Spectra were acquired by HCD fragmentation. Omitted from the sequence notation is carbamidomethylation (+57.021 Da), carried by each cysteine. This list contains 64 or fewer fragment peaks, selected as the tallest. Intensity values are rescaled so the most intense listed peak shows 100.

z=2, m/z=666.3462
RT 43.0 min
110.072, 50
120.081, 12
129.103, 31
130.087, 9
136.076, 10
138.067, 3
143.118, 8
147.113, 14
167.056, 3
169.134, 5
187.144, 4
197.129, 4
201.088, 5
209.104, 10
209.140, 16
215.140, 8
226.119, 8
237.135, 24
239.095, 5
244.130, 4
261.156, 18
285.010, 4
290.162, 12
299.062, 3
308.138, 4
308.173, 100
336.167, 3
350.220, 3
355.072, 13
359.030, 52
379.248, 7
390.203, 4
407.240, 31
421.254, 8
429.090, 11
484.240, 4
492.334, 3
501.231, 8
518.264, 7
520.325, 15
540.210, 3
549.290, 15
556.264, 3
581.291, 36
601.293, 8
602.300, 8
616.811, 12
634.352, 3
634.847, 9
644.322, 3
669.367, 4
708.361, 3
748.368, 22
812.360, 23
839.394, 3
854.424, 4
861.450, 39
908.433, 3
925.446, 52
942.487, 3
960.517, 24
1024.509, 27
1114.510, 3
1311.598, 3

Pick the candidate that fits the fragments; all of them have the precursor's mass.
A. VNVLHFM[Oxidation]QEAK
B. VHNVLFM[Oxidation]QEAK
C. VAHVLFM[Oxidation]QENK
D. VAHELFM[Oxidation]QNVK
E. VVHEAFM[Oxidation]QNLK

C, i.e. VAHVLFM[Oxidation]QENK.

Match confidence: very strong
Peak labels:
immonium H 110.072
immonium F 120.081
y1-H2O 129.103
y1-NH3 130.087
a2 143.118
y1 147.113
internal AH 209.104
internal HV-CO 209.140
internal HV 237.135
y2-NH3 244.130
y2 261.156
b3-H2O 290.162
b3 308.173
internal HVL 350.220
a4 379.248
y3 390.203
b4 407.240
internal AHVL 421.254
a5 492.334
y4-NH3 501.231
y4 518.264
b5 520.325
y9-CH4SO²⁺ 549.290
y9²⁺ 581.291
y5-CH4SO 601.293
y10²⁺ 616.811
y6-CH4SO 748.368
y6 812.360
y7-CH4SO 861.450
y7 925.446
b8 942.487
y8-CH4SO 960.517
y8 1024.509